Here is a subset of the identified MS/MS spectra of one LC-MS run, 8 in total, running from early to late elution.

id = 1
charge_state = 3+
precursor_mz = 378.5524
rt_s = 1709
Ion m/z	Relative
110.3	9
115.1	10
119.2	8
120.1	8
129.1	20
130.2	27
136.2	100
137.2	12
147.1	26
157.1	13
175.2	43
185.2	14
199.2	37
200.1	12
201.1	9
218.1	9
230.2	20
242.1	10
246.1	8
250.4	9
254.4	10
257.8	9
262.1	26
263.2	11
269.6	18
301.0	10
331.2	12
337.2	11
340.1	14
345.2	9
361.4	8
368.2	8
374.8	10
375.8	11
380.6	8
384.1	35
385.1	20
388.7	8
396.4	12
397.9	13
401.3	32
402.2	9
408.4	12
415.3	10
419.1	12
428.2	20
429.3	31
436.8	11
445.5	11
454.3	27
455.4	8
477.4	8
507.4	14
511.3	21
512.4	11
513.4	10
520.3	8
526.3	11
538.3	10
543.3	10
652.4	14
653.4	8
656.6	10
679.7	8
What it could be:
1. LLAALNHPER [0.99]
Mods: none | Share of listed intensity explained: 19% | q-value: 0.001
Ion assignments: 175.2 -> y1; 199.2 -> a2; 401.3 -> y3; 454.3 -> y8^2; 652.4 -> y5; 538.3 -> y4; 402.2 -> y3+i; 110.3 -> immonium H; 520.3 -> y4-18

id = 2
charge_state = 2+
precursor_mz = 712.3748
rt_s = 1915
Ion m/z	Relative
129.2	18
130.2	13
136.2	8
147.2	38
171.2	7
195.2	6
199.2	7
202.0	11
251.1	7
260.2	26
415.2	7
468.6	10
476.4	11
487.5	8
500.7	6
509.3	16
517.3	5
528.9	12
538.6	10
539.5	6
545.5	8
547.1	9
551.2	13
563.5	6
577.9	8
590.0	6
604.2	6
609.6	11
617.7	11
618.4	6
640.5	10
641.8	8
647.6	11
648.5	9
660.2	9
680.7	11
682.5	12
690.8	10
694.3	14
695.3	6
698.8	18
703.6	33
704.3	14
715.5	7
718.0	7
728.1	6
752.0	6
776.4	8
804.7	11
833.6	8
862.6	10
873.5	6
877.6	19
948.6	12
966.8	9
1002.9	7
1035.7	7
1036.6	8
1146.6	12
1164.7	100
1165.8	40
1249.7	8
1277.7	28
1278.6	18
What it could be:
1. LYREDVTASEIK [0.99]
Mods: none | Share of listed intensity explained: 52% | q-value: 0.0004 | Protein match: Sulfite reductase [NADPH] hemoprotein beta-component (cysI, A9W4X6) | Protein positions: 552-563
Ion assignments: 1164.7 -> b10; 1165.8 -> b10+i; 147.2 -> y1; 703.6 -> precursor-18^2; 1277.7 -> b11; 260.2 -> y2; 877.6 -> b7; 1278.6 -> b11+i; 129.2 -> y1-18; 948.6 -> b8; 1146.6 -> b10-18; 476.4 -> y4; 862.6 -> y8; 648.5 -> y6; 136.2 -> immonium Y; 487.5 -> y9-18^2; 1249.7 -> a11; 776.4 -> b6; 545.5 -> b4-17; 415.2 -> b3-18; 1035.7 -> b9

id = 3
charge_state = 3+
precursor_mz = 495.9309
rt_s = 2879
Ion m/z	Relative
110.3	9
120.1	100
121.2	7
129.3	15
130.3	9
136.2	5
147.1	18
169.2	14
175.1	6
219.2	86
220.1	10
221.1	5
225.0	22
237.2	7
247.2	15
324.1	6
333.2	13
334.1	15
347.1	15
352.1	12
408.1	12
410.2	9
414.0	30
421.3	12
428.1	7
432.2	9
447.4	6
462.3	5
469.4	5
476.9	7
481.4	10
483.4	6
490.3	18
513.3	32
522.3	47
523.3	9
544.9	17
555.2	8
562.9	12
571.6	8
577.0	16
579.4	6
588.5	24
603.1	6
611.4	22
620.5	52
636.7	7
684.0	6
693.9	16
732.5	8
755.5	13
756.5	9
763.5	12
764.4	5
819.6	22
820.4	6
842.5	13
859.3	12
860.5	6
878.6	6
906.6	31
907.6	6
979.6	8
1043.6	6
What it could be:
1. VFPVHSPM[+15.9949]IDSIK [0.99]
Mods: oxidation on M8 | Share of listed intensity explained: 56% | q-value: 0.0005 | Protein match: Large ribosomal subunit protein bL19 (rplS, A9W963) | Protein positions: 75-87
Ion assignments: 120.1 -> immonium F; 219.2 -> a2; 620.5 -> y11^2; 522.3 -> y9^2; 906.6 -> y8; 414.0 -> y11^3; 819.6 -> y7; 611.4 -> y11-18^2; 490.3 -> precursor-18^3; 147.1 -> y1; 693.9 -> y12^2; 247.2 -> b2; 347.1 -> y3; 334.1 -> b6^2; 562.9 -> y10-18^2; 410.2 -> y7^2; 110.3 -> immonium H; 907.6 -> y8+i; 820.4 -> y7+i; 447.4 -> b8-18^2; 1043.6 -> y9; 462.3 -> y4

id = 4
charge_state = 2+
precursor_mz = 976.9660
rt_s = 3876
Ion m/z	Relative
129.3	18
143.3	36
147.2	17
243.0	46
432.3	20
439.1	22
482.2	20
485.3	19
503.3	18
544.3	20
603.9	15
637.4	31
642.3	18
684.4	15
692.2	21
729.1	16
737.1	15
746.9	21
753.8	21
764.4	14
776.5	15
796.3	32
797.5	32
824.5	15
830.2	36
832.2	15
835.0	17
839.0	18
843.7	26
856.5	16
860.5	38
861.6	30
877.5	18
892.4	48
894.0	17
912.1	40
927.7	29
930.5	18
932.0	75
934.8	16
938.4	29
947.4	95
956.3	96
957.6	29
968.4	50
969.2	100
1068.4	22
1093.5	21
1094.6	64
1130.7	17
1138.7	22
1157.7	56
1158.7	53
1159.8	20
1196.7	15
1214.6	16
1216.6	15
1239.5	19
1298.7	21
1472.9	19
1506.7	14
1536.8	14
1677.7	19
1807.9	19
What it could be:
1. AVMC[+57.0215]LREPSLGPC[+57.0215]FGMK [0.90]
Mods: carbamidomethylation on C4 and carbamidomethylation on C13 | Share of listed intensity explained: 18% | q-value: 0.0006 | Protein match: Formate--tetrahydrofolate ligase (fhs, A9VZT0) | Protein positions: 89-105
Ion assignments: 1157.7 -> b10; 968.4 -> precursor-18^2; 860.5 -> b7; 143.3 -> a2; 796.3 -> y7; 1093.5 -> y10; 482.2 -> y4; 642.3 -> y5; 129.3 -> y1-18; 147.2 -> y1; 1214.6 -> b11; 1196.7 -> b11-18

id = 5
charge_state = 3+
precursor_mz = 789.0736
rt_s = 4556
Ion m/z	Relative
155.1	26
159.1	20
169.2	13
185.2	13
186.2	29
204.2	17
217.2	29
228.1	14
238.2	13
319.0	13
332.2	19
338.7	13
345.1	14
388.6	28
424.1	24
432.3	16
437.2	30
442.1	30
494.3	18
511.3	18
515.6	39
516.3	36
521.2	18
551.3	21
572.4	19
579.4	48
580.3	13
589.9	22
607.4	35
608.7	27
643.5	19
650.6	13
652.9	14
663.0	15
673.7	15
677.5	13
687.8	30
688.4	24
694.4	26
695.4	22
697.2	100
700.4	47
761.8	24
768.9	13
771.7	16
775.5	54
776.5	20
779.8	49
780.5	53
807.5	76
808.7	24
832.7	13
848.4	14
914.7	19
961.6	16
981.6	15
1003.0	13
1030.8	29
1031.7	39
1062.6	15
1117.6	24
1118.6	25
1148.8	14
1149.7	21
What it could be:
1. HADIGISLPGTGESPSAPVFIDGK [0.99]
Mods: none | Share of listed intensity explained: 33% | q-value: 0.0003 | Protein match: 4-hydroxy-3-methylbut-2-en-1-yl diphosphate synthase (flavodoxin) (ispG, A0A2N9AUL0) | Protein positions: 384-407
Ion assignments: 807.5 -> b8; 775.5 -> y7; 779.8 -> y16^2; 579.4 -> y5; 607.4 -> b6; 437.2 -> b4; 186.2 -> y2-18; 694.4 -> b7; 808.7 -> b8+i; 1117.6 -> y11; 776.5 -> y7+i; 643.5 -> y13-18^2; 494.3 -> b5; 204.2 -> y2; 432.3 -> y4; 961.6 -> b10; 1062.6 -> b11; 580.3 -> y5+i

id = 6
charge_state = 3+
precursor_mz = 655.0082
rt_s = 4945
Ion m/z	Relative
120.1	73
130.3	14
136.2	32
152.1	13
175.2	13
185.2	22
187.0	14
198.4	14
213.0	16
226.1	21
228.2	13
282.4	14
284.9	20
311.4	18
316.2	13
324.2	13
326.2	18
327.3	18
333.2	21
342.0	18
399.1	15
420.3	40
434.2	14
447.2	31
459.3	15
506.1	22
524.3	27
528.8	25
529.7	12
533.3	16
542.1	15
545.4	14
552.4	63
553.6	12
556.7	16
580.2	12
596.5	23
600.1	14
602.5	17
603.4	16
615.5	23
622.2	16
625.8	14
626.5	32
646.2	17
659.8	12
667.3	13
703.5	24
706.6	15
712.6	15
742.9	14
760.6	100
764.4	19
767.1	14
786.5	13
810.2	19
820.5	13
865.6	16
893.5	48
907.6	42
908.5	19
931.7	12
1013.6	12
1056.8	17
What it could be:
1. GRIPQPDEYFGGILSWK [0.99]
Mods: none | Share of listed intensity explained: 44% | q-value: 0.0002
Ion assignments: 760.6 -> y7; 120.1 -> immonium F; 552.4 -> b5; 893.5 -> b8; 907.6 -> y8; 420.3 -> y3; 136.2 -> immonium Y; 447.2 -> b8^2; 528.8 -> b9^2; 703.5 -> y6; 333.2 -> y2; 764.4 -> b7; 908.5 -> y8+i; 327.3 -> b3; 602.5 -> b10^2; 533.3 -> y4; 706.6 -> y12^2

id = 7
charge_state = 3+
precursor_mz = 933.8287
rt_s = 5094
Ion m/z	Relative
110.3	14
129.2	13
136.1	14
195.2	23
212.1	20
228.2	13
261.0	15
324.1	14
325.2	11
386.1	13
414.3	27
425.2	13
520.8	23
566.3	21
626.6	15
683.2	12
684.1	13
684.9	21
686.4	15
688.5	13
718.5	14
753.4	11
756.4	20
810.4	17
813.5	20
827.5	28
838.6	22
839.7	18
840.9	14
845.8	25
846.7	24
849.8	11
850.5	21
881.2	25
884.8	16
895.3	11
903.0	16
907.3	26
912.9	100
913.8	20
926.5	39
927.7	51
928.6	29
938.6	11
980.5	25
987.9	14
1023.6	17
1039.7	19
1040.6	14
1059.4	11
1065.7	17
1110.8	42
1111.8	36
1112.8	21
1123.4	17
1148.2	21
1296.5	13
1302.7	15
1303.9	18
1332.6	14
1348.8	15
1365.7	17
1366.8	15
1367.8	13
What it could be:
1. HGFTSLLAVIAPNLPC[+57.0215]KPNTLM[+15.9949]FNK [0.90]
Mods: carbamidomethylation on C16 and oxidation on M22 | Share of listed intensity explained: 35% | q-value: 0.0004 | Protein match: 5,6,7,8-tetrahydromethanopterin hydro-lyase (Mchl_2169, B7KXE2) | Protein positions: 47-71
Ion assignments: 927.7 -> precursor-18^3; 1110.8 -> b11; 926.5 -> b9; 1111.8 -> b11+i; 827.5 -> b8; 414.3 -> b8^2; 980.5 -> y8; 881.2 -> y15^2; 845.8 -> y14^2; 195.2 -> b2; 756.4 -> b7; 1039.7 -> b10; 1123.4 -> b21^2; 1365.7 -> y11; 1366.8 -> y11+i; 324.1 -> b3-18; 1040.6 -> b10+i; 425.2 -> b4-18

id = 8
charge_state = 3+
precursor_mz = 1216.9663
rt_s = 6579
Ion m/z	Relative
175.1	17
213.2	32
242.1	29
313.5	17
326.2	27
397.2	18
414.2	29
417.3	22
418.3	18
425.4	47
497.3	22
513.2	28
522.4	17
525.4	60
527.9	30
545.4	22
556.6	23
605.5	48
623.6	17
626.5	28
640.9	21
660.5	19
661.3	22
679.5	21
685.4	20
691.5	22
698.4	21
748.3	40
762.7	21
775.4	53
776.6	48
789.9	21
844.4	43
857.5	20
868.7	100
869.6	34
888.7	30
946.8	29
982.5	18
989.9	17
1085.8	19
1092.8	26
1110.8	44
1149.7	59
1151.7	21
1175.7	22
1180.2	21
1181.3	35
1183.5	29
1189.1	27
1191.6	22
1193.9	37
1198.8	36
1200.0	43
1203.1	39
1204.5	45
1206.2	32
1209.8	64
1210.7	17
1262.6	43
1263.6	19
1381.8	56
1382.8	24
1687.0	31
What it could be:
1. TGPGLVTAGDIGAVGDIQILNPDLVIC[+57.0215]TLDDGAEIR [0.99]
Mods: carbamidomethylation on C27 | Share of listed intensity explained: 39% | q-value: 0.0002 | Protein match: DNA-directed RNA polymerase subunit alpha (rpoA, B7L0S5) | Protein positions: 109-144
Ion assignments: 868.7 -> b19^2; 1209.8 -> b14; 525.4 -> b6; 1149.7 -> y10; 775.4 -> y7; 1110.8 -> b13; 1262.6 -> y11; 748.3 -> b17^2; 1687.0 -> y15; 888.7 -> y8; 626.5 -> b7; 1092.8 -> b13-18; 417.3 -> y3; 691.5 -> b16^2; 545.4 -> y5; 679.5 -> b8-18; 1263.6 -> y11+i; 660.5 -> y6; 1210.7 -> b14+i; 175.1 -> y1; 313.5 -> b4; 989.9 -> y9

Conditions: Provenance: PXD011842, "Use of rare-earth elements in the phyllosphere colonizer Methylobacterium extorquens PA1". The biological source of the sample is Methylorubrum extorquens PA1. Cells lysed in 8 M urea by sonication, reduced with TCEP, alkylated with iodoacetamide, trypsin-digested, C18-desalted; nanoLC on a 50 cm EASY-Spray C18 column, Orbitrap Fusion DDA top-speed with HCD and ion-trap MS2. Conditions of this sample: strain: PA1; material: bacterial cells. The sample was digested using trypsin. Note that the data were acquired on Orbitrap Fusion with HCD fragmentation. Expect fragment mass errors of up to 0.5 m/z.